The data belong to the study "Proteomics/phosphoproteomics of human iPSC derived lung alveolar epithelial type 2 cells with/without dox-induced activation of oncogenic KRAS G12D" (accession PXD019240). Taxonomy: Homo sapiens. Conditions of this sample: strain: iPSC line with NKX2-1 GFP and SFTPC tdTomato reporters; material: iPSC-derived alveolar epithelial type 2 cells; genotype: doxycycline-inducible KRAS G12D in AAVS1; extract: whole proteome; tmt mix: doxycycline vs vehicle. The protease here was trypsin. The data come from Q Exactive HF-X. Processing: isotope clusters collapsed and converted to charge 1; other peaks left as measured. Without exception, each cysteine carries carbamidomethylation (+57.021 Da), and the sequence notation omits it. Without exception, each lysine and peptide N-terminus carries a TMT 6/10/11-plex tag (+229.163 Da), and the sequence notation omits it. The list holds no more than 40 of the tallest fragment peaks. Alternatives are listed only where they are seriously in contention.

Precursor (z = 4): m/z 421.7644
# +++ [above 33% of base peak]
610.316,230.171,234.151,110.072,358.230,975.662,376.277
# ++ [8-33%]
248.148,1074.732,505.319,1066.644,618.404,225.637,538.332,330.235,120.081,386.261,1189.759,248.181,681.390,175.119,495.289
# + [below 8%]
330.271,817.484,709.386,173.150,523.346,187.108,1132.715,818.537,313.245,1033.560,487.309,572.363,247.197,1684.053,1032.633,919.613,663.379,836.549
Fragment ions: 110.072 (imm. H) | 230.171 (intact tag) | 248.148 (b2^2) | 330.235 (a1) | 358.230 (b1) | 376.277 (y1) | 487.309 (y2-H2O) | 495.289 (b2) | 505.319 (y2) | 572.363 (int DVK) | 610.316 (b3) | 618.404 (y3) | 681.390 (a4) | 709.386 (b4) | 975.662 (y4) | 1066.644 (b5) | 1074.732 (y5) | 1189.759 (y6)
Shortlist:
#1 QHDVKLEK	very high, 99%
Modifications: only the fixed ones | Calculated mass: 1683.0288 Da | Error: -0.2 ppm | Matched intensity: 71% | Bonds covered: 7 of 7 | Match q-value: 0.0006 | Source protein: Centrosome-associated protein 350 (CEP350, Q5VT06) | Taxon: Homo sapiens | Precursor neutral mass: 1683.028 Da | Residues whose order the peaks leave open: none